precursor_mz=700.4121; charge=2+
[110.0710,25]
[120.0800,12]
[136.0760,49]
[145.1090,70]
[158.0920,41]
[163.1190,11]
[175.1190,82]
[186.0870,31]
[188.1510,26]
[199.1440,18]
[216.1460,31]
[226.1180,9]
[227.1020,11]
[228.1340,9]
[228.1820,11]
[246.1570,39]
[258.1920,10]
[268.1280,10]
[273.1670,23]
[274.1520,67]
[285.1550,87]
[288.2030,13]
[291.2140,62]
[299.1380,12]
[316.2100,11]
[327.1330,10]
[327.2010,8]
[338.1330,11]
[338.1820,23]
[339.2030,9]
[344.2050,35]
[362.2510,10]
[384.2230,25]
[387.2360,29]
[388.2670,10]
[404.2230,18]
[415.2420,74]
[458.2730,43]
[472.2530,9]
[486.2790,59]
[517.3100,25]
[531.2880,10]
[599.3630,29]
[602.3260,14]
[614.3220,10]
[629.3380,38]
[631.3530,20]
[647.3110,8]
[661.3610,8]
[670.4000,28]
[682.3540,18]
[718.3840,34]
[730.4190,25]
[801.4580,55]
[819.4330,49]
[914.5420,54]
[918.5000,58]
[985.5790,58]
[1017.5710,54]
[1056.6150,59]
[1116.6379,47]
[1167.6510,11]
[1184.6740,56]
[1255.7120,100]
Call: [iTRAQ4plex]-AQAALAVNISAAR (prob. 99%)
PTMs: an iTRAQ 4-plex tag on the N-terminus; Monoisotopic mass: 1398.8065 Da; Cleavages seen: 11 of 12; Protein match: T-complex protein 1 subunit zeta (Cct6a, P80317); Neutral mass: 1398.810 Da; Residues the ladder does not order: S10-A11
Peaks accounted for: AVN internal 285.1550 | y1+ 175.1190 | b3+ 415.2420 | whole tag 145.1090 | y11+ 1056.6150 | b4+ 486.2790 | y10+ 985.5790 | y12+ 1184.6740 | y8+ 801.4580 | y9+ 914.5420 | y1-NH3+ 158.0920 | y2+ 246.1570 | b2+ 344.2050 | b1+ 216.1460 | b5+ 599.3630 | b6+ 670.4000 | a1+ 188.1510 | QAAL internal 384.2230 | y7+ 730.4190 | y5+ 517.3100 | y6+ 631.3530 | y4+ 404.2230 | y12-NH3+ 1167.6510 | a2+ 316.2100 | y6-NH3+ 614.3220 | NI internal 228.1340 | VNI internal 327.2010

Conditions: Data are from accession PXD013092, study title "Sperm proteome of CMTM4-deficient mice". The sample was prepared from Mus musculus. Sample conditions: material: sperm; itraq mix: Cmtm4 knockout and wild type. Proteins were digested with trypsin. Mass spectrometer used: Q Exactive.